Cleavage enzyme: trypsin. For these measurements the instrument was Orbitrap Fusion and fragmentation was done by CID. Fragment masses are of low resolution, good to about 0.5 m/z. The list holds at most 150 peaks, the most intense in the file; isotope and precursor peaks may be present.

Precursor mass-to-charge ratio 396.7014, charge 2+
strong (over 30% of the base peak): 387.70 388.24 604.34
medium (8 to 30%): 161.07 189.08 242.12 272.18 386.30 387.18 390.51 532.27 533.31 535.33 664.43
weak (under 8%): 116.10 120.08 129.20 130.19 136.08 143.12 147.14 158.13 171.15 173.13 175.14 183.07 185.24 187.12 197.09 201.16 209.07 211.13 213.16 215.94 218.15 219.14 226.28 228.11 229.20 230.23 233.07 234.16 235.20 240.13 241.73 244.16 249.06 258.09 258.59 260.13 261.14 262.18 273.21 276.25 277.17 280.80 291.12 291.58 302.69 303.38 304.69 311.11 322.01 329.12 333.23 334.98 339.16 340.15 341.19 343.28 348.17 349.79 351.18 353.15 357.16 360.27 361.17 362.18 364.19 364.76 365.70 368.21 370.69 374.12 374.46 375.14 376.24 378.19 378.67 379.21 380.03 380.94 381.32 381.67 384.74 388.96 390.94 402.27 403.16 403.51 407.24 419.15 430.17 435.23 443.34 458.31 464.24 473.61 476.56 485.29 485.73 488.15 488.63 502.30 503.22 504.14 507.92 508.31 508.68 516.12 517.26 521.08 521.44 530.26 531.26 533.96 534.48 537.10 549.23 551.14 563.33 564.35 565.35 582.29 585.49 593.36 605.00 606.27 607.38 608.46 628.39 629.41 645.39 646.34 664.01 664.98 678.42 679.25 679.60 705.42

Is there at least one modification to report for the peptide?
Negative.

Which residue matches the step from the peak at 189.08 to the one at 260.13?
The spacing of 71.05 matches alanine (A), whose residue mass is 71.04.

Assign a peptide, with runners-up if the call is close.
STAFNPR
Reliability: firm, 99%

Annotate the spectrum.
* 387.70 = p-H2O^2+
* 604.34 = y_5
* 189.08 = b_2
* 533.31 = y_4
* 242.12 = b_3-H2O
* 272.18 = y_2
* 386.30 = y_3
* 161.07 = a_2
* 379.21 = a_4
* 260.13 = b_3
* 171.15 = b_2-H2O
* 302.69 = y_5^2+
* 407.24 = b_4